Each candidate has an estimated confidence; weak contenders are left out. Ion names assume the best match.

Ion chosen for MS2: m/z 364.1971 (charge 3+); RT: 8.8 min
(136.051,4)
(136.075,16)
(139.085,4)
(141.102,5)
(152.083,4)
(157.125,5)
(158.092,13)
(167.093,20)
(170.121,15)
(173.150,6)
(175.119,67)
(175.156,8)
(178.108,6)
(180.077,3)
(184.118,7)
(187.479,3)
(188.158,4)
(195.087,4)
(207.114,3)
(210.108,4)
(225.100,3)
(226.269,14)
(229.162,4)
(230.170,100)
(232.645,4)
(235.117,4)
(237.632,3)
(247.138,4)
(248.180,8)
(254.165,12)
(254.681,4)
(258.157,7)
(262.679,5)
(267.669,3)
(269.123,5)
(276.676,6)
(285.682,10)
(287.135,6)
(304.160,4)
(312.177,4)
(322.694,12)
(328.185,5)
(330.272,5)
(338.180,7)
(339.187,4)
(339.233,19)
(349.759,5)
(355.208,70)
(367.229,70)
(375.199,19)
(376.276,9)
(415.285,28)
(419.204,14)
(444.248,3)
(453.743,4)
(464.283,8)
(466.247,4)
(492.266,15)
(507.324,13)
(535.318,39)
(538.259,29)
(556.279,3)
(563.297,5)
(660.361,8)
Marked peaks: y1-17 (158.092), y1 (175.119), y3-64(2+) (178.108), b1(2+) (184.118), y3(2+) (210.108), cleaved tag (230.170), b2(2+) (232.645), y2-64 (258.157), a1 (339.233), y3-64 (355.208), b1 (367.229), y3 (419.204), b2 (464.283), y4-64 (492.266), a3 (507.324), b3 (535.318), y6-64 (660.361)
Putative peptide: (+229.16)-HPAHPM(+15.99)R (confidence 0.80)
Measured neutral mass: 1089.569 Da

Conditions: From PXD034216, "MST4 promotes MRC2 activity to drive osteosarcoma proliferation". The sample analysed here came from Homo sapiens. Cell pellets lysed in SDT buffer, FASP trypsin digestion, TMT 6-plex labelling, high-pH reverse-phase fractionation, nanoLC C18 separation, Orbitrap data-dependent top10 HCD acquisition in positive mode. Recorded for this sample: strain: SaOS-2; material: osteosarcoma cells; tmt mix: MST4 overexpression and empty vector control, three replicates each. Protease: trypsin. The peptide ions were fragmented by HCD; the mass spectrometer was Orbitrap Fusion.